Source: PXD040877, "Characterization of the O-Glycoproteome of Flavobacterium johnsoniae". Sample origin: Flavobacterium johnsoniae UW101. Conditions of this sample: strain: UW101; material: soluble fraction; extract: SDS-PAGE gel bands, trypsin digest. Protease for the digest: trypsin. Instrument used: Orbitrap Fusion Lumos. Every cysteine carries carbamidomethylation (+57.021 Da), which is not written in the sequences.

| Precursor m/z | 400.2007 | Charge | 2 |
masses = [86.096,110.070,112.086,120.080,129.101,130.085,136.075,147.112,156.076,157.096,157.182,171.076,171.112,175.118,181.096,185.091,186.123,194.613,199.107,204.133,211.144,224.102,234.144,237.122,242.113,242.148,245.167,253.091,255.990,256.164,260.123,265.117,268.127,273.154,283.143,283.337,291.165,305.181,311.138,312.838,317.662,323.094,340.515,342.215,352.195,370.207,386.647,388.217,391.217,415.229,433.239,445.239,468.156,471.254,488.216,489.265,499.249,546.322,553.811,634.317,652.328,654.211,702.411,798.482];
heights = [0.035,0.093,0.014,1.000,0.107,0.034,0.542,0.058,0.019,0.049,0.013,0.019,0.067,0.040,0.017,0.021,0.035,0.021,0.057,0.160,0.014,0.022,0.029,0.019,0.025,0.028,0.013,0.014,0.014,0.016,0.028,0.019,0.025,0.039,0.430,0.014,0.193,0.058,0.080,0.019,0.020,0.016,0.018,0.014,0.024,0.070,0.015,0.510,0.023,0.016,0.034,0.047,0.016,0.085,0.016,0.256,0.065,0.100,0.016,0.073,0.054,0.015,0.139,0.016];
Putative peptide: FYTPSGK
Certainty: secure
Modifications: none | Elemental formula: C38H54N8O11 | Calculated mass: 798.3912 Da | Mass error: -5.4 ppm | Explained intensity: 79% | Cleavages seen: 6 of 6 | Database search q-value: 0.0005 | Species: Flavobacterium johnsoniae | Measured neutral mass: 798.387 Da
Fragment matches:
immonium F: 120.080
y1-H2O: 129.101
y1-NH3: 130.085
immonium Y: 136.075
y1: 147.112
int. PS-CO: 157.096
int. TP-CO: 171.112
int. TP-H2O: 181.096
int. PS: 185.091
y2-H2O: 186.123
y4++: 194.613
int. TP: 199.107
y2: 204.133
int. PSG-H2O: 224.102
int. YT-CO: 237.122
int. PSG: 242.113
int. YT: 265.117
y3-H2O: 273.154
a2: 283.143
y3: 291.165
b2: 311.138
y6-H2O++: 317.662
y4-H2O: 370.207
y4: 388.217
y5-H2O: 471.254
y5: 489.265
y6-H2O: 634.317
y6: 652.328